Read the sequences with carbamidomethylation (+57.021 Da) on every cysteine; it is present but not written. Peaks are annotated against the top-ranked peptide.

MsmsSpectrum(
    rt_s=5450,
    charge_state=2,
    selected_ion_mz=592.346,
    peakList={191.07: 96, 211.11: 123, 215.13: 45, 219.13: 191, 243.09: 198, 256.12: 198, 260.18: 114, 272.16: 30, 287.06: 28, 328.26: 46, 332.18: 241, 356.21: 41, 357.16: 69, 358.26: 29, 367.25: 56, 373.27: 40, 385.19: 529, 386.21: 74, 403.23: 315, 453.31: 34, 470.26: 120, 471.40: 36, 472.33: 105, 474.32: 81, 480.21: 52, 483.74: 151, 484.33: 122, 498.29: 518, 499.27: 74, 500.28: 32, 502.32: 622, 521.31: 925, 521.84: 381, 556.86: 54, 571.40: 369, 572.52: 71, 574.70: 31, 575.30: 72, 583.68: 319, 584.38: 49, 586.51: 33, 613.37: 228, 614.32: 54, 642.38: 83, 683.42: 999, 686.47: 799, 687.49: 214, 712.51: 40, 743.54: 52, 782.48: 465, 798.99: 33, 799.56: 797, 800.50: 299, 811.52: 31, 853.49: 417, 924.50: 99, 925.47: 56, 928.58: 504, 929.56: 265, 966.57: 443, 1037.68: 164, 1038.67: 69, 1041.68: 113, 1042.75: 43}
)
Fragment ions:
* 260.18 = y(2)
* 373.27 = y(3)
* 474.32 = y(4)
* 571.40 = y(5)
* 686.47 = y(6)
* 799.56 = y(7)
* 928.58 = y(8)
* 1041.68 = y(9)
* 521.31 = y(9)++
* 556.86 = y(10)++
* 256.12 = b(3)
* 385.19 = b(4)
* 498.29 = b(5)
* 613.37 = b(6)
* 811.52 = b(8)
* 924.50 = b(9)
* 1037.68 = b(10)
* 356.21 = y(3)-NH3
* 367.25 = b(4)-H2O
* 357.16 = a(4)
* 583.68 = parent-H2O++
* 386.21 = b(4) isotope
* 499.27 = b(5) isotope
* 572.52 = y(5) isotope
* 614.32 = b(6) isotope
* 687.49 = y(6) isotope
* 800.50 = y(7) isotope
* 925.47 = b(9) isotope
* 929.56 = y(8) isotope
* 1038.67 = b(10) isotope
* 1042.75 = y(9) isotope
Candidate peptides:
  AALELDPTLLK, firm
Modifications: none; Elemental formula: C54H94N12O17; Theoretical neutral mass: 1182.6860 Da; Explained intensity: 56%; Cleavages seen: 10 of 10

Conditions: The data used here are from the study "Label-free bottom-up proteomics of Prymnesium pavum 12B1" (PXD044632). Sample origin: Prymnesium parvum. The sample: strain: 12B1; material: lyophilized cell pellet; extract: tryptic peptides (urea/SDS lysate). The peptides come from proteins digested with trypsin. The fragmentation method was CID, and the measurements were made on Orbitrap Fusion. Expect fragment mass errors of up to 0.5 m/z.